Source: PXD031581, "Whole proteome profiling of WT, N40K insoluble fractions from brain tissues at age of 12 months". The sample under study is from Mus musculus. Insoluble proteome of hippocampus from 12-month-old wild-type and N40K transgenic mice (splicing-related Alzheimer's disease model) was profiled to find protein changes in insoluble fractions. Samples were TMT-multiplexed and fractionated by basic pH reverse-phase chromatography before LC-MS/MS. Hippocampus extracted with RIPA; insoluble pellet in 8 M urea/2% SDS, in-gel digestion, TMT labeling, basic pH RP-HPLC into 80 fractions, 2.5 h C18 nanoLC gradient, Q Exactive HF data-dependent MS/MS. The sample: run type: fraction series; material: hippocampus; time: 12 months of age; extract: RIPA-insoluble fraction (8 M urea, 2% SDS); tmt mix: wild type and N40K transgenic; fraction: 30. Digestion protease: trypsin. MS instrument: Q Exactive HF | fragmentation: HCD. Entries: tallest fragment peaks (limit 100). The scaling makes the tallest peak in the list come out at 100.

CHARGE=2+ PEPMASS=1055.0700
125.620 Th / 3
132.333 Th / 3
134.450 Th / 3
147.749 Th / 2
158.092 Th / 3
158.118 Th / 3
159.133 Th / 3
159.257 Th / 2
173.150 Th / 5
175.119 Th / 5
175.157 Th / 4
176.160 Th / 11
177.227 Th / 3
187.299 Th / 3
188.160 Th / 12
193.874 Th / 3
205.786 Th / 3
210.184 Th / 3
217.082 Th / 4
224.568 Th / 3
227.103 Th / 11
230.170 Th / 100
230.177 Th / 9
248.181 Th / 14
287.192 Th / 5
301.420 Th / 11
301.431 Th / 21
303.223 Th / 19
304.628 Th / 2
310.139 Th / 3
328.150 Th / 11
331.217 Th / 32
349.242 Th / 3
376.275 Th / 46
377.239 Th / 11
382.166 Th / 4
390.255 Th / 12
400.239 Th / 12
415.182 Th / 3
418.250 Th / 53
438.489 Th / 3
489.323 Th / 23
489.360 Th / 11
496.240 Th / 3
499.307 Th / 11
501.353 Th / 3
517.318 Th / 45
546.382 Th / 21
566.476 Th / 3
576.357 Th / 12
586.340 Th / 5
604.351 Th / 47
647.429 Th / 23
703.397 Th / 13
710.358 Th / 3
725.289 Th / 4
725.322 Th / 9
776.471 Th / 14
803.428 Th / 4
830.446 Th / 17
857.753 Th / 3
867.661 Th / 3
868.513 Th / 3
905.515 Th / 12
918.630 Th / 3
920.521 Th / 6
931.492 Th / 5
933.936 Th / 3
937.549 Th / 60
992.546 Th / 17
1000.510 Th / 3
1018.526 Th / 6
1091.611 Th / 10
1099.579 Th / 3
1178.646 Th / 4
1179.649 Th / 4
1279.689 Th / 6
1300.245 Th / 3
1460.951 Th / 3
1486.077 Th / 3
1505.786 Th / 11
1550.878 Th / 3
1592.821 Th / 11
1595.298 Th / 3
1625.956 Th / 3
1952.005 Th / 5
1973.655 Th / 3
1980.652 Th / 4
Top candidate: (+229.16)-TSVSPETSVSEETGLK(+229.16) (99%)
Theoretical neutral mass: 2108.1254 Da | Mass error: +0.0 ppm | Intensity explained: 67% | Bond coverage: 14 of 15 | Stretches of unproven order: P5-E6
Marked peaks: 217.082 -> int SE, 227.103 -> int PE, 230.170 -> intact tag, 303.223 -> a1, 310.139 -> int PET-H2O, 328.150 -> int PET, 331.217 -> b1, 376.275 -> y1, 390.255 -> a2, 400.239 -> b2-H2O, 415.182 -> int SPET, 418.250 -> b2, 489.323 -> a3, 489.360 -> y2, 499.307 -> b3-H2O, 517.318 -> b3, 546.382 -> y3, 576.357 -> a4, 586.340 -> b4-H2O, 604.351 -> b4, 647.429 -> y4, 776.471 -> y5, 830.446 -> b6, 905.515 -> y6, 931.492 -> b7, 992.546 -> y7, 1000.510 -> b8-H2O, 1018.526 -> b8, 1091.611 -> y8, 1099.579 -> b9-H2O, 1178.646 -> y9, 1179.649 -> y9 13C, 1279.689 -> y10, 1505.786 -> y12, 1592.821 -> y13